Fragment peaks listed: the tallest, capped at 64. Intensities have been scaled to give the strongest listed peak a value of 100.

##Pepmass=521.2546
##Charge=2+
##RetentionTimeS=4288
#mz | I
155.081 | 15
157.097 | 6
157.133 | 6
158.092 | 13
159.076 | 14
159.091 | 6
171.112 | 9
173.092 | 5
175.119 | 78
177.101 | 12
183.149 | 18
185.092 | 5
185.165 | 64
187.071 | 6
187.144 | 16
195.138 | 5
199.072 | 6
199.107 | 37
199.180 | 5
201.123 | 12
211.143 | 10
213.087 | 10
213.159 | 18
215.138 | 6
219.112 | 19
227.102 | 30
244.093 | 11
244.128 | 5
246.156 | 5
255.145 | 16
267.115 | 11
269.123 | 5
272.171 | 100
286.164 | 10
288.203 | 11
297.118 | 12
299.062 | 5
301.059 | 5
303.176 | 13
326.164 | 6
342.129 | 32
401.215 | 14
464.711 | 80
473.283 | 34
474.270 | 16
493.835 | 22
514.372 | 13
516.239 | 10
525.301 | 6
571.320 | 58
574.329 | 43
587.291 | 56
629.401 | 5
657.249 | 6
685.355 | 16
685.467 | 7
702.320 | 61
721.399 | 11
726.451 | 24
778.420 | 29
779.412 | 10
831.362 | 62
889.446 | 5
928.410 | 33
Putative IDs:
* LPEDWEPR, 99%
Calculated mass: 1040.4927 Da; Cleavages seen: 7 of 7; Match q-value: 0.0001; Protein: Arginine--tRNA ligase (argS, Q5LQI6); Residues whose order the peaks leave open: none
Fragment assignments: 158.092 -> y1-NH3, 159.091 -> W immonium, 175.119 -> y1, 183.149 -> a2, 199.107 -> int. PE-CO, 211.143 -> b2, 227.102 -> int. PE, 255.145 -> y2-NH3, 272.171 -> y2, 342.129 -> int. PED, 401.215 -> y3, 464.711 -> y7^2+, 587.291 -> y4, 657.249 -> int. PEDWE, 702.320 -> y5, 831.362 -> y6, 928.410 -> y7
Further peaks fit a co-eluting peptide: LVADGSNQGFTGLQR, charge 3, m/z 521.60; its peaks: 213.159 -> b2, 303.176 -> y2, 473.283 -> y4, 574.329 -> y5, 721.399 -> y6, 778.420 -> y7

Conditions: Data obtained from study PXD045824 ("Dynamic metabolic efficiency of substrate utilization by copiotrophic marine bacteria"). Species in the dataset: Alteromonas macleodii and Ruegeria pomeroyi DSS-3. The sample: strain: DSS-3; material: cells; medium: acetate. Digestion was done with trypsin. MS used: Orbitrap Fusion.